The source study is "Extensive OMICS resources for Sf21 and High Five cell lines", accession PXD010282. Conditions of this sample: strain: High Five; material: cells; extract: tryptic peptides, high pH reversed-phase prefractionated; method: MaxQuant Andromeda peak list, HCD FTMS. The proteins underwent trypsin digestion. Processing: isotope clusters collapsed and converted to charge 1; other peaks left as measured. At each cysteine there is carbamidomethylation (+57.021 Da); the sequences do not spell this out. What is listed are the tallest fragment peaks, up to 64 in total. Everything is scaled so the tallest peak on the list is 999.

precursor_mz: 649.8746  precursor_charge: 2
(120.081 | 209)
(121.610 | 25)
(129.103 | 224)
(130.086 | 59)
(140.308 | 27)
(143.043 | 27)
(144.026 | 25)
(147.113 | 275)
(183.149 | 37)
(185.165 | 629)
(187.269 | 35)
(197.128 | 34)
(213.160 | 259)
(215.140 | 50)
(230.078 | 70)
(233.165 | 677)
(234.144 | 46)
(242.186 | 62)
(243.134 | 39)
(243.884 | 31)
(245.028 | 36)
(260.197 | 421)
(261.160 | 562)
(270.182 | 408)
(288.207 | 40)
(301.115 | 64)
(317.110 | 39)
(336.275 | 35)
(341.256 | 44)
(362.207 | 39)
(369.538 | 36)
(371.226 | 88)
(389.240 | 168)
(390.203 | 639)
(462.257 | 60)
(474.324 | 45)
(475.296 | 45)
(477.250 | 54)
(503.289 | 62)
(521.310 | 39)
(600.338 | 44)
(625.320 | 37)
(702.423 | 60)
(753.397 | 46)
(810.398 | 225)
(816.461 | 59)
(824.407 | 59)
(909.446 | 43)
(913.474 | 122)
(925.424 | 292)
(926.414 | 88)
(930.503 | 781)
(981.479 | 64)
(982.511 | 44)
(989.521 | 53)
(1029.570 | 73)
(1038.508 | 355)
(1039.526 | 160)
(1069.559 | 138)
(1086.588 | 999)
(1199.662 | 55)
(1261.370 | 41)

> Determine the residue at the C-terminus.
Lysine (K)

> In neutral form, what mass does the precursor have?
Multiplying (m/z − 1.00728) by 2 gives a neutral mass of 1297.735 Da.

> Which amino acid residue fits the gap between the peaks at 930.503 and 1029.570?
The separation is 99.067, consistent with valine (V) at residue mass 99.068.

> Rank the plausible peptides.
VLGVNNNNTLLK (confidence 0.99)

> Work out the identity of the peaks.
129.103 [y1-H2O] | 130.086 [y1-NH3] | 147.113 [y1] | 185.165 [a2] | 197.128 [internal TL-H2O] | 213.160 [b2] | 215.140 [internal TL] | 242.186 [a3] | 260.197 [y2] | 270.182 [b3] | 474.324 [y4] | 600.338 [y11++] | 702.423 [y6] | 816.461 [y7] | 909.446 [b9-NH3] | 913.474 [y8-NH3] | 930.503 [y8] | 1029.570 [y9] | 1069.559 [y10-NH3] | 1086.588 [y10] | 1199.662 [y11]